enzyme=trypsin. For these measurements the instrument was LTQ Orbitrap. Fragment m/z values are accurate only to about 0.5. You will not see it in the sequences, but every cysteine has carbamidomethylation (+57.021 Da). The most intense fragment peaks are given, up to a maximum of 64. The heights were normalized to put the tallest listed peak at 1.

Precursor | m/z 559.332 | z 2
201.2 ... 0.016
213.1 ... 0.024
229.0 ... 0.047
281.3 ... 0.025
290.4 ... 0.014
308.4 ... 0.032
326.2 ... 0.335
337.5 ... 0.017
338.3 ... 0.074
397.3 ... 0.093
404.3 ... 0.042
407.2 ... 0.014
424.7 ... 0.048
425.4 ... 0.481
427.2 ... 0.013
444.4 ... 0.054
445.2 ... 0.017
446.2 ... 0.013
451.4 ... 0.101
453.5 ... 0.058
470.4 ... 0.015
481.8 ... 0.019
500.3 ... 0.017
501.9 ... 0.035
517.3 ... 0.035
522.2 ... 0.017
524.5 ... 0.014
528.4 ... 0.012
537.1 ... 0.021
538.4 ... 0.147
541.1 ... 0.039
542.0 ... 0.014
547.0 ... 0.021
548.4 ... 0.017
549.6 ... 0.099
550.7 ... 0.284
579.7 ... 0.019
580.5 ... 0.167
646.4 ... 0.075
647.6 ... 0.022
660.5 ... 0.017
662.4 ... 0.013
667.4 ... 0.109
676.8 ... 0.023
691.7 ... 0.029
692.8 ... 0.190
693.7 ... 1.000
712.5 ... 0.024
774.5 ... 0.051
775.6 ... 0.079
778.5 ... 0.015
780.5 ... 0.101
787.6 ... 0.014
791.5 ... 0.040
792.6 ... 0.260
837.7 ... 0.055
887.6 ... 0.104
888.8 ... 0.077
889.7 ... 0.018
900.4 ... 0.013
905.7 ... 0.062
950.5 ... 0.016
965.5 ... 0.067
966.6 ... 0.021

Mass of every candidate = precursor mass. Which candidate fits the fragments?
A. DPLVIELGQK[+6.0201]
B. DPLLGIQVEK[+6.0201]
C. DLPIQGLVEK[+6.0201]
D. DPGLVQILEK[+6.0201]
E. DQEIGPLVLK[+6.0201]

A fits best. Matched b and y ion counts: 18 for A, 7 for B, 7 for C, 7 for D and 2 for E.

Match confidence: 0.99
Explained peaks: 693.7 = y6; 425.4 = b4; 326.2 = b3; 550.7 = p-H2O^2; 792.6 = y7; 580.5 = y5; 538.4 = b5; 667.4 = b6; 887.6 = y8-H2O; 451.4 = y4; 780.5 = b7; 397.3 = a4; 775.6 = y7-NH3; 338.3 = y3; 965.5 = b9; 905.7 = y8; 453.5 = y8^2; 837.7 = b8; 774.5 = y7-H2O; 501.9 = y9^2; 308.4 = b3-H2O; 281.3 = y2; 213.1 = b2; 966.6 = b9 13C